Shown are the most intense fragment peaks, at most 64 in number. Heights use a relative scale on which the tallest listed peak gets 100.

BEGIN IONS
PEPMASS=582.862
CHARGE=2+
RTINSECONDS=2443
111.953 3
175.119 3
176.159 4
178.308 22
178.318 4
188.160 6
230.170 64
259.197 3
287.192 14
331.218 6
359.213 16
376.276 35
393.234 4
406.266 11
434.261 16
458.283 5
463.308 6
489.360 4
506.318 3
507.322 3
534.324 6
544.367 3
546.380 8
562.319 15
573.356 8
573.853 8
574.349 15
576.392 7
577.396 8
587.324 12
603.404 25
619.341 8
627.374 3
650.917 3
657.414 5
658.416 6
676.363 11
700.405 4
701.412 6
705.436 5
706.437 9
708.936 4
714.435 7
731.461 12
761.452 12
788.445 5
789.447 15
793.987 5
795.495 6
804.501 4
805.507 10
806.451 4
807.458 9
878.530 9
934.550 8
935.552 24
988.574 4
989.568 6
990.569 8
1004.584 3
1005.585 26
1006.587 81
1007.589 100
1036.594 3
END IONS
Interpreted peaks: 376.276 y1, 489.360 y2, 546.380 y3, 603.404 y4, 731.461 y5, 878.530 y6, 287.192 b1, 434.261 b2, 562.319 b3, 619.341 b4, 676.363 b5, 789.447 b6, 714.435 y5-NH3, 259.197 a1, 406.266 a2, 534.324 a3, 761.452 a6, 573.853 precursor-H2O(2+), 574.349 precursor-NH3(2+), 230.170 cleaved tag
Ranked matches:
1. [TMT6plex]-GFQGGIK[TMT6plex] (prob. 99%)
Molecular formula: C48[13C]8H91N11[15N]2O13; Calculated mass: 1163.7068 Da; Intensity explained: 39%; Bonds covered: 6 of 6; Neutral mass: 1163.709 Da

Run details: The specimen is from Arabidopsis thaliana. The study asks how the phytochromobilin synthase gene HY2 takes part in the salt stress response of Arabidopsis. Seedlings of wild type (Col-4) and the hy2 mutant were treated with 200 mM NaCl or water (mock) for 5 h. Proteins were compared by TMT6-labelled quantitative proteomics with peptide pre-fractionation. Conditions of this sample: strain: Col-4; material: seedlings; genotype: wild type; medium: half-strength Murashige and Skoog, 1% sucrose, agar; fraction: 5. Proteins were cut into peptides with trypsin. The peptide ions were fragmented by HCD; the mass spectrometer was Orbitrap Fusion Lumos.